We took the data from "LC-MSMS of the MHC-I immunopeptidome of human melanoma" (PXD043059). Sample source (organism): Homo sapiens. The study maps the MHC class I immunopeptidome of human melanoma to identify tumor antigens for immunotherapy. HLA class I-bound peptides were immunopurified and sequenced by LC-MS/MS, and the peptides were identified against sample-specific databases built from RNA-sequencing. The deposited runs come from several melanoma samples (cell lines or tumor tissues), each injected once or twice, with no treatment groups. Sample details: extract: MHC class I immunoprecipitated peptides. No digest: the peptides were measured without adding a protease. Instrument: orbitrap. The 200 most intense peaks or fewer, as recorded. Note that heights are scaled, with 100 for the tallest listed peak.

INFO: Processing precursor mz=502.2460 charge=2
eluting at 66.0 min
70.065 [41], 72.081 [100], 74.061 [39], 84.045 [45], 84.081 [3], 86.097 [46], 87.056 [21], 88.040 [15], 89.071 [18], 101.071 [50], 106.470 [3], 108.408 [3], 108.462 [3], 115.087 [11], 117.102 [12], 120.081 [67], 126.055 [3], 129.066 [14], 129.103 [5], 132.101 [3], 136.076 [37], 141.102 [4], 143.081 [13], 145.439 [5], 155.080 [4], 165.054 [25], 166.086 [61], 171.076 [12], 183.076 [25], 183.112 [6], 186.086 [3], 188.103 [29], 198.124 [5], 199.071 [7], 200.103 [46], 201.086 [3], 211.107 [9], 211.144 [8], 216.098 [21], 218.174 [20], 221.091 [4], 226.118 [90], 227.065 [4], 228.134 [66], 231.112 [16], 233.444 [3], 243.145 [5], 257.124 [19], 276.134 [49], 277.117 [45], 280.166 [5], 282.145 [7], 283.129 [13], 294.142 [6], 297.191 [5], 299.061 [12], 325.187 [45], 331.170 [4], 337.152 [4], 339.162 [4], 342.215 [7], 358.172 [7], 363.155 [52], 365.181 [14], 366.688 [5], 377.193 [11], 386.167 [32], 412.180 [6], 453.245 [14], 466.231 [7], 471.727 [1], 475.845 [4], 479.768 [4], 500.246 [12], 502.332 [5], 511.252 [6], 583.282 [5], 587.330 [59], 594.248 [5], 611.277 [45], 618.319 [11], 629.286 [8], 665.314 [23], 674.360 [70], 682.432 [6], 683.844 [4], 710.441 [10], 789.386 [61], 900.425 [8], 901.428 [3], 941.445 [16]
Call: AQGEPQVQF
Estimated confidence: near certain
Could also be: nothing close
Precursor error: +0.4 ppm; Cleavages seen: 6 of 8; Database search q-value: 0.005; From protein: GTP-binding nuclear protein Ran (RAN, P62826); Precursor neutral mass: 1002.477 Da; Order not shown by the fragments: A1-Q2, P5-Q6
Ions assigned:
* 70.065 = immonium P
* 72.081 = immonium V
* 84.045 = immonium E-H2O
* 101.071 = immonium Q
* 120.081 = immonium F
* 166.086 = y1
* 183.076 = b2-NH3
* 200.103 = b2
* 257.124 = b3
* 276.134 = y2-H2O
* 277.117 = y2-NH3
* 294.142 = y2
* 325.187 = int. PQV
* 358.172 = a4
* 386.167 = b4
* 412.180 = int. QGEP
* 453.245 = int. PQVQ
* 583.282 = a6
* 594.248 = b6-NH3
* 611.277 = b6
* 618.319 = y5